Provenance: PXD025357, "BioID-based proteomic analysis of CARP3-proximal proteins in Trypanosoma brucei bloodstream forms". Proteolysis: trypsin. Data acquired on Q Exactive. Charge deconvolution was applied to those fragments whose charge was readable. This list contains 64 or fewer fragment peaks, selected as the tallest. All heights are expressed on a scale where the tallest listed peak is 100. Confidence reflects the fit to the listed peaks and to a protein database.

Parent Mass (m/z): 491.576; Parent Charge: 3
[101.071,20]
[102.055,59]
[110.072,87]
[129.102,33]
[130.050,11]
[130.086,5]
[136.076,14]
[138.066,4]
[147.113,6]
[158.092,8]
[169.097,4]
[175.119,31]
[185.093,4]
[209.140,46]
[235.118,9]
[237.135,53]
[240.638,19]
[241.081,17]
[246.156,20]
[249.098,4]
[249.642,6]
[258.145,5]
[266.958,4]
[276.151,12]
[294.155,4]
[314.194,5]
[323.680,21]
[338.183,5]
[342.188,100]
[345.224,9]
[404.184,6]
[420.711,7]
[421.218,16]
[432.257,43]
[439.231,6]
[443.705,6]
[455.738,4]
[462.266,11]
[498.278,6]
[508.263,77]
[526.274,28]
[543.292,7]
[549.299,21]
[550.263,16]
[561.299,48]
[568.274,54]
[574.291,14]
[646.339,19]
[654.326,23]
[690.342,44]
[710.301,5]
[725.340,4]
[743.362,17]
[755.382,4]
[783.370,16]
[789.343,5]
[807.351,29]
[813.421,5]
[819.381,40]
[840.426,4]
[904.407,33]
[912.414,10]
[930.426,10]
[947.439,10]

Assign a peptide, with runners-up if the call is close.
RANPSQEEESVAR (prob. 0.99)

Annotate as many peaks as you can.
175.119 [y1]; 246.156 [y2]; 345.224 [y3]; 432.257 [y4]; 561.299 [y5]; 690.342 [y6]; 819.381 [y7]; 947.439 [y8]; 342.188 [b3]; 526.274 [b5]; 654.326 [b6]; 783.370 [b7]; 912.414 [b8]; 158.092 [y1-NH3]; 543.292 [y5-H2O]; 930.426 [y8-NH3]; 508.263 [b5-H2O]; 314.194 [a3]; 498.278 [a5]; 755.382 [a7]; 185.093 [internal PS]; 258.145 [internal SVA]; 101.071 [immonium Q]; 102.055 [immonium E]

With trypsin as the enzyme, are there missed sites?
The count is 1, after R1.